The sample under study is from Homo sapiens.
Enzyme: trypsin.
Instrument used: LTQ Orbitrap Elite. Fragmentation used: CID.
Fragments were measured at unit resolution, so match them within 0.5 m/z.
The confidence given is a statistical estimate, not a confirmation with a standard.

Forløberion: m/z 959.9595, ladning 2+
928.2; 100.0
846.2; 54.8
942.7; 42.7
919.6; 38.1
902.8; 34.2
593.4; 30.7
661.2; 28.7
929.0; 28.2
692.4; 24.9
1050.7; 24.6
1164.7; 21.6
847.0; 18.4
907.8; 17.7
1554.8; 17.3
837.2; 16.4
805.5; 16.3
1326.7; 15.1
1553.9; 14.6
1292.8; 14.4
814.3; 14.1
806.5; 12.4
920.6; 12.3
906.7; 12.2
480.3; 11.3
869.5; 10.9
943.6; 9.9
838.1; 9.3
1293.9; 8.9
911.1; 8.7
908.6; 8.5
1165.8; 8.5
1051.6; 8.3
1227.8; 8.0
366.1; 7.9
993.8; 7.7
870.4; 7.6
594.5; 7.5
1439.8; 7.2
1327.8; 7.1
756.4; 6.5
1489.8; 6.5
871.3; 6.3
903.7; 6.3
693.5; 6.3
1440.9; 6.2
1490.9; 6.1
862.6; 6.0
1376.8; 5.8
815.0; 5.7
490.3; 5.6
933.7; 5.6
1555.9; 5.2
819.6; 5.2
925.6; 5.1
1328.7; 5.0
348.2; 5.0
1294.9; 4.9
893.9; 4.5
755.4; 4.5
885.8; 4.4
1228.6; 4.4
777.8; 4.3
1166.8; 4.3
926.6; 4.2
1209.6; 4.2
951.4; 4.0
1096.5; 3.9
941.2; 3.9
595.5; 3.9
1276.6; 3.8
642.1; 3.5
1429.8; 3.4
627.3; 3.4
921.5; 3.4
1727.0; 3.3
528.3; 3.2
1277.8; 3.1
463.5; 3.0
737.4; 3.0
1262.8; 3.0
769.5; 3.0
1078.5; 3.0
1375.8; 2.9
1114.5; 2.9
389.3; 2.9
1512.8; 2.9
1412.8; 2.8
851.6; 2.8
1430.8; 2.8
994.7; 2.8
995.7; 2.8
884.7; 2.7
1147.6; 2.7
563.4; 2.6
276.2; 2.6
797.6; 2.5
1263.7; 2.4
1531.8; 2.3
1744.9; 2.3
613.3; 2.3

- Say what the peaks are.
  276.2 is y2, 389.3 is y3, 490.3 is y4, 593.4 is y5, 692.4 is y6, 805.5 is y7, 906.7 is y8, 1050.7 is y10, 1164.7 is y11, 1292.8 is y12, 1439.8 is y13, 1553.9 is y14, 846.2 is y15²⁺, 902.8 is y16²⁺, 366.1 is b3, 480.3 is b4, 627.3 is b5, 755.4 is b6, 869.5 is b7, 1114.5 is b10, 1326.7 is b12, 1429.8 is b13, 1744.9 is b16, 837.2 is y15-H2O²⁺, 348.2 is b3-H2O, 737.4 is b6-H2O, 851.6 is b7-H2O, 1096.5 is b10-H2O, 1209.6 is b11-H2O, 1412.8 is b13-NH3, 1512.8 is b14-H2O, 594.5 is y5 13C, 693.5 is y6 13C, 870.4 is b7 13C, 1051.6 is y10 13C, 1165.8 is y11 13C, 1293.9 is y12 13C, 1327.8 is b12 13C, 1430.8 is b13 13C, 1440.9 is y13 13C, 1554.8 is y14 13C

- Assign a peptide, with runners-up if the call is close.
  DLHNM[+15.9949]QNGSTLVCTLTR
ID confidence: very high, 99%

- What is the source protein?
  Methylcytosine dioxygenase TET2 (TET2, Q6N021), residues 1384 to 1400.

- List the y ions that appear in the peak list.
  y2, y3, y4, y5, y6, y7, y8, y10, y11, y12, y13, y14, y15 and y16.

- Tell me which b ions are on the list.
  b3, b4, b5, b6, b7, b10, b12, b13 and b16.

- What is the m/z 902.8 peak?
  Ion: y16²⁺. m/z: 902.8. Corresponds to the last 16 residues (LHNMQNGSTLVCTLTR), charge 2+.